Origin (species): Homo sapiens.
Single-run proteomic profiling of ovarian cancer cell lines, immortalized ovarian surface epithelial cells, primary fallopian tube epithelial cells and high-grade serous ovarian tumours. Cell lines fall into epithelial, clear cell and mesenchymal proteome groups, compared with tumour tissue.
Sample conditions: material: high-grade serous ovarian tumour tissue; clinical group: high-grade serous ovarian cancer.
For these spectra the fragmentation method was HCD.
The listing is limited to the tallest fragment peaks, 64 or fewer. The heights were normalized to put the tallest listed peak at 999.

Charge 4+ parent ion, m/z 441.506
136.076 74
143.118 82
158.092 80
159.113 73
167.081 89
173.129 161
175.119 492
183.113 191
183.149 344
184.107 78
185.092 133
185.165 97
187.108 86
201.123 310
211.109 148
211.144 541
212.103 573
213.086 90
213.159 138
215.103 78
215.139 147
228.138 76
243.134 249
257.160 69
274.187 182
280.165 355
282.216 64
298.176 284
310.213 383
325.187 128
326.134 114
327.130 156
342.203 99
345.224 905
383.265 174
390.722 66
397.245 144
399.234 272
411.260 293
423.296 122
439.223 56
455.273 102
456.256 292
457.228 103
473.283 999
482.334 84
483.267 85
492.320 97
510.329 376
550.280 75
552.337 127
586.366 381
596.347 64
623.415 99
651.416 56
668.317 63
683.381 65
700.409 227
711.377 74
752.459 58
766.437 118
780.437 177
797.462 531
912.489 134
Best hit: LSPLVLEVDPNIQAVR [0.99]
Backbone bonds with an ion: 14 of 15
Species: Homo sapiens
Residues the ladder does not order: L1-S2
Assigned peaks: y1-NH3 = 158.092 | internal-SP-H2O = 167.081 | a2 = 173.129 | y1 = 175.119 | b2-H2O = 183.113 | internal-PL-CO = 183.149 | internal-PN-CO = 184.107 | internal-SP = 185.092 | internal-LV-CO = 185.165 | internal-VD-CO = 187.108 | b2 = 201.123 | internal-PL = 211.144 | internal-PN = 212.103 | internal-DP = 213.086 | internal-LV = 213.159 | internal-VD = 215.103 | internal-LE-CO = 215.139 | internal-LE = 243.134 | y2-NH3 = 257.160 | y2 = 274.187 | b3-H2O = 280.165 | b3 = 298.176 | internal-PLV = 310.213 | internal-PNI = 325.187 | internal-DPN = 327.130 | internal-VLE = 342.203 | y3 = 345.224 | a4 = 383.265 | y7-NH3++ = 390.722 | internal-SPLV = 397.245 | y7++ = 399.234 | b4 = 411.260 | internal-PLVL = 423.296 | y4-H2O = 455.273 | y4-NH3 = 456.256 | internal-LEVD = 457.228 | y4 = 473.283 | a5 = 482.334 | b5-H2O = 492.320 | b5 = 510.329 | internal-PLVLE = 552.337 | y5 = 586.366 | b6 = 623.415 | y6-NH3 = 683.381 | y6 = 700.409 | b7 = 752.459 | y7-NH3 = 780.437 | y7 = 797.462 | y8 = 912.489